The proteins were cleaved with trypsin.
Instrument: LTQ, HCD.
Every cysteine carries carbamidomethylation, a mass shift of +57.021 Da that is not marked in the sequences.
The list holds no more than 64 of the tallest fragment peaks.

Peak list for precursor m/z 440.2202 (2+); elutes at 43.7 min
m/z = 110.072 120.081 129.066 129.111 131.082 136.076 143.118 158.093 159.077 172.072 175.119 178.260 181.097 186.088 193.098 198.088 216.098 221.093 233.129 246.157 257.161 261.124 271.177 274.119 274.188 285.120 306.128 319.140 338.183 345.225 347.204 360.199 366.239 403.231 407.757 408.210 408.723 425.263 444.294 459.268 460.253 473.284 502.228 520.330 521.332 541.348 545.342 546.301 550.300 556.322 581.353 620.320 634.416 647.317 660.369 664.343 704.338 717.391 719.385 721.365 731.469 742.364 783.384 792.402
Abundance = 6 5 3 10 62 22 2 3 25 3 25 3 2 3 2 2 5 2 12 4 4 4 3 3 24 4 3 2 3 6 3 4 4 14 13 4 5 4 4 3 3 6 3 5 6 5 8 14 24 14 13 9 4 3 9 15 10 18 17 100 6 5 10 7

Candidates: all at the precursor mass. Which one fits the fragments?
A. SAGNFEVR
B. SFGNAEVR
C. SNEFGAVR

A. The b and y ion matches total 9 for A, 4 for B and 4 for C.

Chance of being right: 99%
Identified fragments:
175.12,y(1)
274.19,y(2)
403.23,y(3)
550.30,y(4)
664.34,y(5)
721.37,y(6)
792.40,y(7)
159.08,b(2)
216.10,b(3)
158.09,y(1)-NH3
257.16,y(2)-NH3
647.32,y(5)-NH3
704.34,y(6)-NH3
198.09,b(3)-H2O
131.08,a(2)
129.07,int. AG
172.07,int. GN
319.14,int. GNF
120.08,immonium F
Likely interfering peptide: YGDTVAVR [z=2] - b(2) 221.09, y(3) 345.23, y(4) 444.29, y(5) 545.34, y(6) 660.37, y(7) 717.39